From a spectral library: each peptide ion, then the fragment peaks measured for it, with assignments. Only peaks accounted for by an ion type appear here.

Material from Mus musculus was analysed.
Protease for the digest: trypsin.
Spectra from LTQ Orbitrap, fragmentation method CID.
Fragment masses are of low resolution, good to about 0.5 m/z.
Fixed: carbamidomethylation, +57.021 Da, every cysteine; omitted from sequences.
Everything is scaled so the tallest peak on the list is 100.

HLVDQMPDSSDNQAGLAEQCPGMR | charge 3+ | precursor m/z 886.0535
460.33 32 y4
461.36 12 y4 M+1
620.43 30 y5
659.55 14 y12^2
724.45 17 b6
748.45 23 y6
770.16 35 b14^2
798.73 11 b15^2
817.57 18 y15^2
854.82 51 b16^2
948.39 59 y8
949.44 29 y8 M+1
955.37 27 b18^2
967.11 12 y18^2
1019.19 56 b19^2
1061.70 9 y9
1096.72 11 y20^2
1099.30 100 b20^2
1118.71 17 y10
1119.56 11 y10 M+1
1189.77 11 y11
1241.82 25 b23^2
Assignment confidence: near certain, 99%